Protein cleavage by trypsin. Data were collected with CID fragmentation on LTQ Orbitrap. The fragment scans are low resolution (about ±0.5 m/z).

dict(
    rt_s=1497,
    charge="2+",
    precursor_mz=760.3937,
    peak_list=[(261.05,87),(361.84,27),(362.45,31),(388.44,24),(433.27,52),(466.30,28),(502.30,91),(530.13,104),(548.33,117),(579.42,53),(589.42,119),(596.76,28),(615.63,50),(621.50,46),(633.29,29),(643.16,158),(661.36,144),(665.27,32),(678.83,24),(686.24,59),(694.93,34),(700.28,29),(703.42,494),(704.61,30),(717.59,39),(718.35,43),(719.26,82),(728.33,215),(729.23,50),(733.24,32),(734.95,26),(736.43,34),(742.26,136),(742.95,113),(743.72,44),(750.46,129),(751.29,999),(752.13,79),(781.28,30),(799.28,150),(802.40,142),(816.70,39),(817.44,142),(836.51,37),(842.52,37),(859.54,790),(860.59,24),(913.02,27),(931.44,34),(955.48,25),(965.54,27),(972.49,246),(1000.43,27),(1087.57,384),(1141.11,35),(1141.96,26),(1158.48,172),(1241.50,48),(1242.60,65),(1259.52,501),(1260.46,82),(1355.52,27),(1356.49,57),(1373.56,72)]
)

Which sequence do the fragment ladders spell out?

Precursor at m/z 760.3937 and 2+, hence neutral mass 1518.773 Da.

y series, reading in from the C-terminus, initial value water plus a proton (19.018):
y? 388.44: +369.42 = a stretch of undetermined residues
y? 502.30: +113.86 = N
y? 589.42: +87.12 = S
y? 703.42: +114.00 = N
y? 802.40: +98.98 = V
y? 859.54: +57.14 = G
y? 972.49: +112.95 = L/I
y? 1087.57: +115.08 = D
y? 1158.48: +70.91 = A
y? 1259.52: +101.04 = T
From the end of the y ladder to the whole peptide (MH+): 260.26 = a gap consistent with E + M, or F + L/I, or L/I + M(+15.99), or P + Y

We read the b series from the N-terminus, starting from a proton (1.007):
b2 261.05: +260.04 = a gap consistent with E + M, or F + L/I, or L/I + M(+15.99), or P + Y
b4 433.27: +172.22 = a gap consistent with A + T, or D + G
b5 548.33: +115.06 = D
b6 661.36: +113.03 = L/I
b7 718.35: +56.99 = G
b8 817.44: +99.09 = V
b9 931.44: +114.00 = N
b? 1373.56: +442.12 = a stretch of undetermined residues
Step from the last b ion to MH+ less water: 128.21 = K/Q

Across the two ladders, b 1373.56 to the complement of y 388.44: 241.21 = a gap consistent with K/Q + L/I

Partial sequence: [260.04]TADLGVNSN[241.21](K/Q). I and L are not distinguished.

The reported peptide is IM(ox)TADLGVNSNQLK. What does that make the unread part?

IM(ox) weighs 260.119, for the gap of 260.04.
QL weighs 241.143, for the gap of 241.21.
Total: 1518.771 Da calculated, 1518.773 Da from the precursor.

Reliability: 99%
Peak identities: {"y3": 388.44, "y4": 502.30, "y5": 589.42, "y6": 703.42, "y7": 802.40, "y8": 859.54, "y9": 972.49, "y10": 1087.57, "y11": 1158.48, "y12": 1259.52, "b2": 261.05, "b4": 433.27, "b5": 548.33, "b6": 661.36, "b7": 718.35, "b8": 817.44, "b9": 931.44, "b13": 1373.56, "y8-NH3": 842.52, "y9-NH3": 955.48, "y12-H2O": 1241.50, "b5-H2O": 530.13, "b6-H2O": 643.16, "b7-H2O": 700.28, "b8-H2O": 799.28, "b10-H2O": 1000.43, "b13-H2O": 1355.52, "a6": 633.29, "precursor-H2O²⁺": 751.29, "y6 isotope": 704.61, "y8 isotope": 860.59}